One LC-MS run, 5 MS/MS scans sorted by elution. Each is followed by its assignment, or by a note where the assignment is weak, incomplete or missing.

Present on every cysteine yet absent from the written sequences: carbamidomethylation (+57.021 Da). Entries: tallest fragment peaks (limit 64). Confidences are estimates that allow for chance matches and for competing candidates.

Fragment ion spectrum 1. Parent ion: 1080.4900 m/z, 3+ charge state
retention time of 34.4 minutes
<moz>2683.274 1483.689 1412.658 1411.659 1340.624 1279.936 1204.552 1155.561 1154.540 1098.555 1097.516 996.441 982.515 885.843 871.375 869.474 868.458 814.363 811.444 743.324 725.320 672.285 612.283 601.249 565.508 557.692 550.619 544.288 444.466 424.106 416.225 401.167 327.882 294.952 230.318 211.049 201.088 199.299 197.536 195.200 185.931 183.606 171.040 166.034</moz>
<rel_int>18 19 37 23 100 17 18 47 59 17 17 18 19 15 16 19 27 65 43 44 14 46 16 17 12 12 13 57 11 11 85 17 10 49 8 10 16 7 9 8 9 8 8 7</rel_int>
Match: EAEAEAAAAGGEQEAQATAAAGEGDNGPGLQGPSR isolated at M+1
Conf.: highly likely, 90%
Matched intensity: 64%
Bond coverage: 15 of 34
Matched peaks: 416.23 y_4; 544.29 y_5; 811.44 y_8; 868.46 y_9; 982.52 y_10; 1154.54 y_12; 1340.62 y_14; 1411.66 y_15; 201.09 b_2; 401.17 b_4; 601.25 b_6; 672.29 b_7; 743.32 b_8; 814.36 b_9; 871.38 b_10; 1204.55 y_26-NH3++; 725.32 b_8-H2O; 1412.66 y_15 M+1

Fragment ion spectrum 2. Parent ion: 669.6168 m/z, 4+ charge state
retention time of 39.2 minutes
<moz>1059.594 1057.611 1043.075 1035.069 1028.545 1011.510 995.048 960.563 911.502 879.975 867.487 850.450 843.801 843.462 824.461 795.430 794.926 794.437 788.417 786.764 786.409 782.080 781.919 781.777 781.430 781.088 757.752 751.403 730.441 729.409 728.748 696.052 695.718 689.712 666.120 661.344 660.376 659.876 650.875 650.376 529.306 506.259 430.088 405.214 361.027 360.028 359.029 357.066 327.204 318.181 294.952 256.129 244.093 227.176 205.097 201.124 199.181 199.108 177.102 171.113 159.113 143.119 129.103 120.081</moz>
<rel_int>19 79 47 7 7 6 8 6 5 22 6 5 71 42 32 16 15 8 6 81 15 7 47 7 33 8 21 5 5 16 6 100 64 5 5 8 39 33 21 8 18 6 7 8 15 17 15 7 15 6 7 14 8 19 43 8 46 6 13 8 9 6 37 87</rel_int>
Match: FGISSVPTKGLSSDNKPMVNLDKLK
Conf.: almost certain, 99%
Matched intensity: 65%
Bond coverage: 13 of 24
Matched peaks: 730.44 y_6; 960.56 y_8; 1057.61 y_9; 529.31 y_9++; 650.38 y_11++; 751.40 y_13++; 794.93 y_14++; 879.98 y_16++; 1043.08 y_19++; 695.72 y_19+++; 728.75 y_20+++; 757.75 y_21+++; 786.76 y_22+++; 824.46 y_23+++; 843.46 y_24+++; 205.10 b_2; 318.18 b_3; 405.21 b_4; 129.10 y_1-H2O; 786.41 y_14-NH3++; 177.10 a_2; 143.12 int GI-CO; 171.11 int GI; 199.11 int PT; 201.12 int IS; 327.20 int PTK; 120.08 imm(F); 696.05 y_19+++ M+1; 795.43 y_14++ M+1; 843.80 y_24+++ M+1

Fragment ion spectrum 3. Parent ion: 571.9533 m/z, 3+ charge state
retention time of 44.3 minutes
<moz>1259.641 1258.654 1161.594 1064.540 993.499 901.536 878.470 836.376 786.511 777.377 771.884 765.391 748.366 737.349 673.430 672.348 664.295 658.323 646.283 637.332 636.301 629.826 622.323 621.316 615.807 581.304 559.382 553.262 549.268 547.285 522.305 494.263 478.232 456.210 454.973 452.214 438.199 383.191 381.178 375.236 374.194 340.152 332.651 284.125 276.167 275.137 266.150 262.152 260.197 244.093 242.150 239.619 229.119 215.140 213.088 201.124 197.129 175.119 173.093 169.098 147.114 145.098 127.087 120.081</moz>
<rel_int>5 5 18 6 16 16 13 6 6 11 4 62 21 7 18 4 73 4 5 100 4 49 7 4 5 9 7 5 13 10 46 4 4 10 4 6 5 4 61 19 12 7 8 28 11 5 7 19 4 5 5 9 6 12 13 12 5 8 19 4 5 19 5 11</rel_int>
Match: ATPDAPPADLQDFLSR
Conf.: almost certain, 99%
Matched intensity: 71%
Bond coverage: 12 of 15
Matched peaks: 175.12 y_1; 262.15 y_2; 375.24 y_3; 522.31 y_4; 637.33 y_5; 765.39 y_6; 878.47 y_7; 993.50 y_8; 1064.54 y_9; 1161.59 y_10; 581.30 y_10++; 1258.65 y_11; 629.83 y_11++; 173.09 b_2; 456.21 b_5; 553.26 b_6; 836.38 b_9; 748.37 y_6-NH3; 374.19 y_6-H2O++; 621.32 y_11-NH3++; 438.20 b_5-H2O; 145.10 a_2; 242.15 a_3; 169.10 int AP; 201.12 int LS; 213.09 int PD; 229.12 int DL; 244.09 int QD; 266.15 int APP; 284.13 int PDA; 381.18 int PDAP; 478.23 int PDAPP; 494.26 int PPADL; 549.27 int PDAPPA; 622.32 int PPADLQ; 120.08 imm(F)

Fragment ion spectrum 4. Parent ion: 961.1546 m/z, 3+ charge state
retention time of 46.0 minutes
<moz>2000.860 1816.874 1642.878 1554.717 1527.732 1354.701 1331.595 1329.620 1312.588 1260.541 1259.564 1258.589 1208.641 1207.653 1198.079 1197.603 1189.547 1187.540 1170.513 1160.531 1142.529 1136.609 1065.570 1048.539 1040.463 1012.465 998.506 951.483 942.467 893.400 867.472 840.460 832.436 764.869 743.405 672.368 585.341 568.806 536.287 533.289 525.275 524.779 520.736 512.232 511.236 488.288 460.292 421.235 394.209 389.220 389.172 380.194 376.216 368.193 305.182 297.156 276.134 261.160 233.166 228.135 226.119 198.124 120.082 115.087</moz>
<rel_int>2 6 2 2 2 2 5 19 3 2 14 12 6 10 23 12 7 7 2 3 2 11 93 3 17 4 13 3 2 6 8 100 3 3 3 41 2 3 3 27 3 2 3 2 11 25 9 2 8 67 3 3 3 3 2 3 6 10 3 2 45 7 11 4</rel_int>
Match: IFQVPPGQMPNGNFFAAPQPAPGAAAASK
Conf.: almost certain, 99%
Matched intensity: 76%
Bond coverage: 15 of 28
Matched peaks: 305.18 y_3; 376.22 y_4; 672.37 y_8; 743.41 y_9; 840.46 y_10; 1065.57 y_12; 533.29 y_12++; 1136.61 y_13; 568.81 y_13++; 1207.65 y_14; 1354.70 y_15; 942.47 y_20++; 261.16 b_2; 389.22 b_3; 488.29 b_4; 585.34 b_5; 867.47 b_8; 998.51 b_9; 1527.73 b_14; 1816.87 b_17; 951.48 y_11-NH3; 1048.54 y_12-NH3; 524.78 y_12-NH3++; 233.17 a_2; 460.29 a_4; 198.12 int PQ-CO; 226.12 int PQ; 228.14 int QV; 276.13 int FQ; 297.16 int APQ; 368.19 int AAPQ; 380.19 int PPGQ; 394.21 int APQP; 511.24 int PPGQM; 120.08 imm(F)

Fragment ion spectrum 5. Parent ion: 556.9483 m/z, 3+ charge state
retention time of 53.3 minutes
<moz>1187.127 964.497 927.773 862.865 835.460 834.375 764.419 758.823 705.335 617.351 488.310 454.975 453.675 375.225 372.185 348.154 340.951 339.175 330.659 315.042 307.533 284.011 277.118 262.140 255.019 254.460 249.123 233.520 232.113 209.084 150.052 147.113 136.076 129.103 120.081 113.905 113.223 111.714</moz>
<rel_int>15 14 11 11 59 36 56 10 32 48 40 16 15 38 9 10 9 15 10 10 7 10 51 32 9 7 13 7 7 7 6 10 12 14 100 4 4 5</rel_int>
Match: KQN[+0.9840]WFEAFEILDK
Conf.: more likely than not, 65%
Close rivals: KQ[+0.9840]NWFEAFEILDK - less likely, 30%
Matched peaks (first sequence): 147.11 y_1; 262.14 y_2; 375.23 y_3; 488.31 y_4; 617.35 y_5; 764.42 y_6; 835.46 y_7; 964.50 y_8; 372.19 b_3; 705.34 b_5; 834.38 b_6; 129.10 y_1-H2O; 249.12 int FE-CO; 277.12 int FE; 348.15 int FEA; 120.08 imm(F)

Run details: The sample analysed here came from Homo sapiens. Cleavage enzyme: trypsin. Fragmentation: HCD.